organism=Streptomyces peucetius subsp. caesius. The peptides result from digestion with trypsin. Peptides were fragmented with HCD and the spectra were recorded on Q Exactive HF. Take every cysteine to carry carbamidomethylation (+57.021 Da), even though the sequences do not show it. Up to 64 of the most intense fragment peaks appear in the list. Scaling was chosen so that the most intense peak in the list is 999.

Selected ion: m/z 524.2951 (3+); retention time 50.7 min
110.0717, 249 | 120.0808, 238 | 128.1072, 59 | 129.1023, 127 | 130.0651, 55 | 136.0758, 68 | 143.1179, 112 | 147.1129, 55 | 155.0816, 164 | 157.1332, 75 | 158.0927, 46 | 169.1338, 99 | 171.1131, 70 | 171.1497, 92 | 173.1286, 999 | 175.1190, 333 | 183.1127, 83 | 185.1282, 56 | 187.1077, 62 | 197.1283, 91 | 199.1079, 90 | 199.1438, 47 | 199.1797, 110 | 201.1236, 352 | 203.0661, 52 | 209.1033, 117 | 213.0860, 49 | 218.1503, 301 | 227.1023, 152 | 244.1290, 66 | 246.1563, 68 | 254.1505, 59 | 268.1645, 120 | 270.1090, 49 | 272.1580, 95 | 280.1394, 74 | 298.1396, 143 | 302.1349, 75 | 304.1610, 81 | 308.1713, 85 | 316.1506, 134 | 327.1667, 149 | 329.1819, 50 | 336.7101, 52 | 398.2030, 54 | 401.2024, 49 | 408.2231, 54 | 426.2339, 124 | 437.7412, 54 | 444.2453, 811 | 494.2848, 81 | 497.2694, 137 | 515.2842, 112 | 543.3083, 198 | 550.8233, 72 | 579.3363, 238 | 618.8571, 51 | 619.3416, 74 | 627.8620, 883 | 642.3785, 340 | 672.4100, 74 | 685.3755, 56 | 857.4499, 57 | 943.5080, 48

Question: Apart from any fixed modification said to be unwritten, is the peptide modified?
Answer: No modifications to list.

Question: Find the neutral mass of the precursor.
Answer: 1569.863 Da, the result of (m/z minus 1.00728) times 3.

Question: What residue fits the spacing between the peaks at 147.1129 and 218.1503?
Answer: The gap equals 71.0374 and corresponds to alanine (A), which has a residue mass of 71.0371.

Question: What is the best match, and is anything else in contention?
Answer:
1. SGVTVAISDVVVPEAK (very strong, 99%)

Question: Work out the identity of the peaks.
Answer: [(444.2453, "b5+"), (201.1236, "y2-NH3+"), (642.3785, "y6+"), (218.1503, "y2+"), (543.3083, "y5+"), (327.1667, "b4-H2O+"), (298.1396, "internal-PEA"), (497.2694, "b6-H2O+"), (316.1506, "internal-ISD"), (129.1023, "y1-H2O+"), (426.2339, "b5-H2O+"), (515.2842, "b6+"), (272.1580, "y5++"), (302.1349, "internal-SDV"), (244.1290, "b3+"), (147.1129, "y1+"), (329.1819, "y3-H2O+"), (401.2024, "internal-SDVV"), (943.5080, "y9+")]

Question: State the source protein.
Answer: DNA-directed RNA polymerase subunit beta' (rpoC, A0ABY6I9X6), residues 722 to 737.

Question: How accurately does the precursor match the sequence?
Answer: With a calculated m/z of 524.2944, the error comes to +1.3 ppm.

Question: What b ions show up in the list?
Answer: b3, b5 and b6.

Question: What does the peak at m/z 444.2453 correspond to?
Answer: m/z 444.2453 is identified as b5+, representing the first 5 residues (SGVTV), charge 1+.